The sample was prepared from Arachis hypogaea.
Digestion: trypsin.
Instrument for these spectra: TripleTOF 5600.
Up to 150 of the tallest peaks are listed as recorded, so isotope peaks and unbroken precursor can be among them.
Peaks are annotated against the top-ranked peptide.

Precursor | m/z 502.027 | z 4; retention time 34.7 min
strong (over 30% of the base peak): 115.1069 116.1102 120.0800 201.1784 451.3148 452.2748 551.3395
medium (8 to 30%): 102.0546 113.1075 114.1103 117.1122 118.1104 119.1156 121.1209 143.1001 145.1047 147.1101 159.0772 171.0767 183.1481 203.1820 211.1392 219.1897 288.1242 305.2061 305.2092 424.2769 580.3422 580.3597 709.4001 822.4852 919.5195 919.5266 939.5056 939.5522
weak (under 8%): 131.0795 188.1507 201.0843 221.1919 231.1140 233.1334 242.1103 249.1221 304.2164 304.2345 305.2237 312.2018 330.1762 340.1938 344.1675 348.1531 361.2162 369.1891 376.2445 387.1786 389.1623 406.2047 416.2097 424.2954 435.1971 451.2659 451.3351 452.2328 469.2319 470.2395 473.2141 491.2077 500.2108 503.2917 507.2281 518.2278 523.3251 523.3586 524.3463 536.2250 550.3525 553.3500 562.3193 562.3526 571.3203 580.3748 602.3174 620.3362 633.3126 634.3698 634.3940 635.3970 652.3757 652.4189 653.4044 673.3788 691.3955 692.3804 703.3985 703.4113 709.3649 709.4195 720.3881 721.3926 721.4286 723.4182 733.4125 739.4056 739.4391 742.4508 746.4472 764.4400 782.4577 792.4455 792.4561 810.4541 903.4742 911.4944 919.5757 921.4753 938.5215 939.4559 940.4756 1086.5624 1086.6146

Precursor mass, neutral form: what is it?
2004.079 Da. Working: subtract the proton mass 1.00728 from the m/z, then multiply by 4.

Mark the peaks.
452.2748 is b1; 116.1102 is reporter; 551.3395 is b2; 451.3148 is y1; 115.1069 is reporter; 114.1103 is reporter; 121.1209 is reporter; 113.1075 is reporter; 119.1156 is reporter; 305.2092 is intact tag; 939.5056 is b6; 117.1122 is reporter; 118.1104 is reporter; 424.2769 is a1; 102.0546 is imm E; 709.4001 is y3; 580.3597 is y2; 919.5266 is y5; 822.4852 is y4; 562.3526 is y2-H2O; 692.3804 is y3-NH3; 792.4561 is b5-H2O; 389.1623 is int. TSAE; 691.3955 is y3-H2O; 451.2659 is y5-H2O²⁺; 348.1531 is int. AEF; 810.4541 is b5; 739.4391 is b4; 1086.5624 is b7; 721.4286 is b4-H2O; 921.4753 is b6-H2O; 652.3757 is b3; 469.2319 is int. PLEE; 523.3586 is a2; 634.3940 is b3-H2O; 911.4944 is a6; 782.4577 is a5

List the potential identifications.
[+304.2054]-FVTSAEFPLEEK[+304.2054] - high

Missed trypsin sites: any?
There are none.

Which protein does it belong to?
Serine hydroxymethyltransferase (Ahy_A10g051287, A0A445BCA2), residues 498 to 509.